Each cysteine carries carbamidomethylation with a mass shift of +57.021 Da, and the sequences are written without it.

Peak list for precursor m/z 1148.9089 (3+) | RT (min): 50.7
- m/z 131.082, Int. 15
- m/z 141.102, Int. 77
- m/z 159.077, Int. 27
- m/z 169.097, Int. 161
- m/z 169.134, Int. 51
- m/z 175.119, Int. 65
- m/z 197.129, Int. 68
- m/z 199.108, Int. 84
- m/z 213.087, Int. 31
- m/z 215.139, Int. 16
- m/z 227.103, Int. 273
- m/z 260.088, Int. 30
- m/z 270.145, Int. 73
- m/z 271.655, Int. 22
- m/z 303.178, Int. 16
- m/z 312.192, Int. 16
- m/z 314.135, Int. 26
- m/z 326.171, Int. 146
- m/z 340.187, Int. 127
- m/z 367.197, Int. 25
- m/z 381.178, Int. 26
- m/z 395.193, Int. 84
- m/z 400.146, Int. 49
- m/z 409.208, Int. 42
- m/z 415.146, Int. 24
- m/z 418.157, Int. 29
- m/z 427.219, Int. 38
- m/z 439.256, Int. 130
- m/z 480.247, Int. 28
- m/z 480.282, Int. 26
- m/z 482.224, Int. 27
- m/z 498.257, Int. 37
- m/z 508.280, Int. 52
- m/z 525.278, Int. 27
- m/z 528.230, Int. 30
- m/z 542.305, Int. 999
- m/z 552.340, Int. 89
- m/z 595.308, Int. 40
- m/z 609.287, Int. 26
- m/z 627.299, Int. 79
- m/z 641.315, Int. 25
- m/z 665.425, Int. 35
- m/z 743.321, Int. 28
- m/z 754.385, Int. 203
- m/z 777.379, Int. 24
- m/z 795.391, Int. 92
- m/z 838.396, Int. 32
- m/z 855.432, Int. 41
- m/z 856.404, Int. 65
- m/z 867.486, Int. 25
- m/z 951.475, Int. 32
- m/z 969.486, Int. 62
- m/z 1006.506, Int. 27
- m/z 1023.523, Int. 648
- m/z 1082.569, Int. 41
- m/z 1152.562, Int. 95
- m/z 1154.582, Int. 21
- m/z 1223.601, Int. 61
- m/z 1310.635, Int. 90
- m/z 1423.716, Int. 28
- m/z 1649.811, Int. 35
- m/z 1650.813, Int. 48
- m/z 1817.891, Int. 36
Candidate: SGDSAPVELLLSDETLPAPELSAEPATPDPAAGAR
P(correct): 99%
Close rivals: none close
PTMs: none
Elemental formula: C148H238N38O56
Error: +3.0 ppm
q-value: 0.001
Taxon: Equus caballus
Precursor neutral mass: 3443.705 Da
Cleavage: one end was not made by the enzyme
Order taken from the database: S1-G2, S4-A5, P6-E8, S12-L16, P17-A18, P19-E20, P25-A26, P28-D29, P30-A32, G33-A34
Peak assignments:
mz,ion
131.082,internal SA-CO
141.102,internal AP-CO
159.077,internal SA
169.097,internal AP
169.134,internal PV-CO
175.119,y1+
197.129,internal PV
199.108,internal TP
213.087,internal PD
215.139,internal TL
227.103,internal PE
260.088,b3+
270.145,internal PAT
271.655,y6++
303.178,y3+
312.192,internal TLP
314.135,internal TPD
326.171,internal PVE
340.187,internal PEL
367.197,internal PATP
381.178,internal PDPA
395.193,internal PAPE
400.146,b5-H2O+
418.157,b5+
427.219,internal PELS
439.256,internal PVEL
482.224,internal PATPD
498.257,internal PELSA
508.280,internal PAPEL
525.278,y6-NH3+
542.305,y6+
552.340,internal PVELL
595.308,internal PAPELS
627.299,internal PELSAE
665.425,internal PVELLL
743.321,b8+
754.385,y8+
838.396,b9-H2O+
855.432,y9+
856.404,b9+
951.475,b10-H2O+
969.486,b10+
1023.523,y11+
1082.569,b11+
1152.562,y12+
1223.601,y13+
1310.635,y14+
1423.716,y15+
1649.811,y17+
1650.813,y33++
1817.891,y19+

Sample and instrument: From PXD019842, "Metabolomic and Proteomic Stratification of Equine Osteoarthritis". Sample origin: Equus caballus. The sample: material: synovial fluid; extract: native (no depletion). Digestion was done with trypsin. Instrument for these spectra: Q Exactive.